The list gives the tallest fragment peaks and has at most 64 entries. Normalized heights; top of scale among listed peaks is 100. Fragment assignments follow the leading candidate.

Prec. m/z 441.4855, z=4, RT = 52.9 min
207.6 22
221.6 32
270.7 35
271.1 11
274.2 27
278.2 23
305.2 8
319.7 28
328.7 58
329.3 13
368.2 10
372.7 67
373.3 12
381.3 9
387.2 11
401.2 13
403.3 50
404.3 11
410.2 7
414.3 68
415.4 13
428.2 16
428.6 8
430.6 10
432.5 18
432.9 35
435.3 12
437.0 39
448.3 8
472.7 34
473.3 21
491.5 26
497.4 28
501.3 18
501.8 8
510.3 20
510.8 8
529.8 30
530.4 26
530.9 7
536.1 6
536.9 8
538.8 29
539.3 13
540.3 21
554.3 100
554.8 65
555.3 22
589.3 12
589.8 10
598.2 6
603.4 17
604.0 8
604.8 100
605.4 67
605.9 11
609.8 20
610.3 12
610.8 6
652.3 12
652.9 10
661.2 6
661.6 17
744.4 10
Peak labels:
274.2 → y2
403.3 → y3
540.3 → y4
270.7 → y4^2
744.4 → y6
372.7 → y6^2
472.7 → y8^2
554.3 → y9^2
604.8 → y10^2
661.6 → y11^2
221.6 → b1^2
278.2 → b2^2
328.7 → b3^2
410.2 → b4^2
510.3 → b6^2
538.8 → b7^2
414.3 → a1
404.3 → y3+i
Peptide matches:
- [+304.2071]-HLTYAEGFHEVR - 0.99
Calculated monoisotopic mass: 1761.9123 Da | Backbone bonds with an ion: 9 of 11 | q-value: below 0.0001 | Source protein: Glycoside hydrolase (KY5_1385c, A0A291Q4G2) | Species: Streptomyces formicae | Measured neutral mass: 1761.913 Da

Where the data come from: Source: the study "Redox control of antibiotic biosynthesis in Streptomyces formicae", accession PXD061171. The sample is from Streptomyces formicae. The digestion used trypsin. Precursors were fragmented using CID; instrument: Orbitrap Eclipse. Fragment tolerance: 0.5 m/z.